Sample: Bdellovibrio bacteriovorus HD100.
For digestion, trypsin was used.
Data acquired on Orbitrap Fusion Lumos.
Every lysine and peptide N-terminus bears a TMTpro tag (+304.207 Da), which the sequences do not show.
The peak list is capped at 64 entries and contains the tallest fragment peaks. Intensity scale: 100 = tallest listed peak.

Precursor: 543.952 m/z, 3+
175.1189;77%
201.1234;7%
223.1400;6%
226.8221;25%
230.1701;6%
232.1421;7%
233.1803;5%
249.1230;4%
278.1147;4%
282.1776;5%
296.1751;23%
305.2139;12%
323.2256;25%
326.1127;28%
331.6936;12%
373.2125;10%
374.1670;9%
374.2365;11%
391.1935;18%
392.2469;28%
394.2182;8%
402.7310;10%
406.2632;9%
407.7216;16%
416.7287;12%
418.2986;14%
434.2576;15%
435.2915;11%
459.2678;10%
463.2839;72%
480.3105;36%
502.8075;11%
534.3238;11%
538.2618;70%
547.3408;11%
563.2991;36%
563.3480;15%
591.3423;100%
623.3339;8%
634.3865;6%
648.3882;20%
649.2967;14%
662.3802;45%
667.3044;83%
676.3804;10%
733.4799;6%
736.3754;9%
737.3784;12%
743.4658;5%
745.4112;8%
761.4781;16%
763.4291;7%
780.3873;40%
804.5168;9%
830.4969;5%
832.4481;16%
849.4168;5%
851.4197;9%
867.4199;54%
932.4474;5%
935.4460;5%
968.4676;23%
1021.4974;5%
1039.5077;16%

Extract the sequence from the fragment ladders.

The neutral mass of the precursor (m/z 543.952, 3+) is 1628.834 Da.

y ions in order from the C-terminus, measured from water plus a proton (19.018):
y1 175.1189: +156.1011 = R
y3 391.1935: +216.0746 = tentatively C + L/I, or D + T, or E + S, order unknown
y4 538.2618: +147.0683 = F
y5 667.3044: +129.0426 = E
y6 780.3873: +113.0829 = L/I
y7 867.4199: +87.0326 = S
y8 968.4676: +101.0477 = T
y9 1039.5077: +71.0401 = A
Remainder from the last y ion to MH+: 590.33 = residues left unassigned

Reading from the N-terminal end, the b series starts at a proton (1.007):
b1 392.2469: +391.2396 = S with the terminal +304.21
b2 463.2839: +71.0370 = A
b3 591.3423: +128.0584 = Q
b4 662.3802: +71.0379 = A
b5 763.4291: +101.0489 = T

Result: SAQATSLEF<216.0746>R, incomplete where a mass is shown. Each L may be isoleucine.

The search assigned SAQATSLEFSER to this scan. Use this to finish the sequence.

SE accounts for the 216.0746 gap (calc. 216.075).
Peptide mass: 1628.833 Da (calculated).

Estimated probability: 99%
Fragment ions: y1 (175.1189), int SL (201.1234), intact tag (305.2139), y3-NH3 (374.1670), y3 (391.1935), b1 (392.2469), a2 (435.2915), b2 (463.2839), y4 (538.2618), a3 (563.3480), b3 (591.3423), a4 (634.3865), y5-H2O (649.2967), b4 (662.3802), y5 (667.3044), b5-H2O (745.4112), b5 (763.4291), y6 (780.3873), b6-H2O (832.4481), y7-H2O (849.4168), y7 (867.4199), y8 (968.4676), y9-H2O (1021.4974), y9 (1039.5077)